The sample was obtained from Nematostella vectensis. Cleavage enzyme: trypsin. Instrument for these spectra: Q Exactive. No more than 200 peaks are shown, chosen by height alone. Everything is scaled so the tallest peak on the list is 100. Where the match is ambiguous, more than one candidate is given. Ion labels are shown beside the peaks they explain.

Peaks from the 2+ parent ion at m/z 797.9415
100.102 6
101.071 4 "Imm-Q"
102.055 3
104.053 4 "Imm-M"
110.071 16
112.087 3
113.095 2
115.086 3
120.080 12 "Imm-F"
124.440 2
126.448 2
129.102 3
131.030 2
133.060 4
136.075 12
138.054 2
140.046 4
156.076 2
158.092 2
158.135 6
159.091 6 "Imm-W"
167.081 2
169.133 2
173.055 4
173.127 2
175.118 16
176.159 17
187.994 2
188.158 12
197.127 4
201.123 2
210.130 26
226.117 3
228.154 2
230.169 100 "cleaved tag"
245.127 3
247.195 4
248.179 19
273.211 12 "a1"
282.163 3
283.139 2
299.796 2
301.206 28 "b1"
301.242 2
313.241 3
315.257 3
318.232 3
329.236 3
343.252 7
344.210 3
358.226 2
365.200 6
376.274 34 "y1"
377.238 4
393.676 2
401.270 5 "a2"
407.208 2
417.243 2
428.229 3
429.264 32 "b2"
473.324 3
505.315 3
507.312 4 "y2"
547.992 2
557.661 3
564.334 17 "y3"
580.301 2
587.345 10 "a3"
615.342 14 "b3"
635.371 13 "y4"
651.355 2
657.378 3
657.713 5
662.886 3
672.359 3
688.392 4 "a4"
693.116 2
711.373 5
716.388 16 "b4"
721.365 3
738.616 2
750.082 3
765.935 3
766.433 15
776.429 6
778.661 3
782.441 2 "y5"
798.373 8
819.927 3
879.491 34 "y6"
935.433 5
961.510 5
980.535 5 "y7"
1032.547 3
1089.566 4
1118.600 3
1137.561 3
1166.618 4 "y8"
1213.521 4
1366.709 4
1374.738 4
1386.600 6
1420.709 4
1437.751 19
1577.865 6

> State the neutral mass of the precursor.
Subtract 1.00728 from the m/z and multiply the result by 2: 1593.868 Da.

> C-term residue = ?
Lysine, symbol K.

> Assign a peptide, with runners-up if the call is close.
1) [TMT6plex]-AQWTPFAGMK[TMT6plex], 0.99

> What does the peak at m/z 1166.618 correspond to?
The peak at m/z 1166.618 is y8: the last 8 residues (WTPFAGMK), charge 1+.